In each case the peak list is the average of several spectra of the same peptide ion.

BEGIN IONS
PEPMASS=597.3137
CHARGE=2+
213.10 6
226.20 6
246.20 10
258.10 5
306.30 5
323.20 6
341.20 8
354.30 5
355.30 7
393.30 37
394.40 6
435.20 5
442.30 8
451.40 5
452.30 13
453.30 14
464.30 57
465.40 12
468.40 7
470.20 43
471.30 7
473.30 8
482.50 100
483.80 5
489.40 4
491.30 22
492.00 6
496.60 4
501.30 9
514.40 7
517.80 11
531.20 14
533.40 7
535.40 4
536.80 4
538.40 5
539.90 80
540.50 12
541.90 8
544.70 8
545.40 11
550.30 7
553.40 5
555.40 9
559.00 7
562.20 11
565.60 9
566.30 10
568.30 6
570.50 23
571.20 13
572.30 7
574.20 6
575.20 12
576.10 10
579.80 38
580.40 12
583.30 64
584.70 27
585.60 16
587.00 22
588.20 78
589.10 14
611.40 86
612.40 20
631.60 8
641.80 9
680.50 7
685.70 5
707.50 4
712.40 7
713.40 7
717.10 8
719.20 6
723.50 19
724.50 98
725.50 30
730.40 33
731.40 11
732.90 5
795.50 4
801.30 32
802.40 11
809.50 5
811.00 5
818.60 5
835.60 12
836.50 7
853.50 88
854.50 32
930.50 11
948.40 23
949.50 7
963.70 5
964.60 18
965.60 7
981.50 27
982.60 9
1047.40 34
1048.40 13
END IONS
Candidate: DPQELFAFVK
How sure: 99%
Close rivals: none
Formula: C57H84N12O16; Calculated mass: 1192.6128 Da; Taxon: Schizosaccharomyces pombe
Matched peaks: 246.20 = y2+, 393.30 = y3+, 464.30 = y4+, 611.40 = y5+, 724.50 = y6+, 853.50 = y7+, 981.50 = y8+, 491.30 = y8++, 539.90 = y9++, 213.10 = b2+, 341.20 = b3+, 470.20 = b4+, 583.30 = b5+, 730.40 = b6+, 801.30 = b7+, 948.40 = b8+, 1047.40 = b9+, 707.50 = y6-NH3+, 323.20 = b3-H2O+, 566.30 = b5-NH3+, 712.40 = b6-H2O+, 713.40 = b6-NH3+, 930.50 = b8-H2O+, 442.30 = a4+, 588.20 = precursor-H2O++, 394.40 = y3+ 13C, 465.40 = y4+ 13C, 471.30 = b4+ 13C, 612.40 = y5+ 13C, 725.50 = y6+ 13C, 731.40 = b6+ 13C, 802.40 = b7+ 13C, 854.50 = y7+ 13C, 949.50 = b8+ 13C, 982.60 = y8+ 13C, 1048.40 = b9+ 13C

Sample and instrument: Derived from Schizosaccharomyces pombe. Fragmentation mode: CID. Fragments were measured at unit resolution, so match them within 0.5 m/z.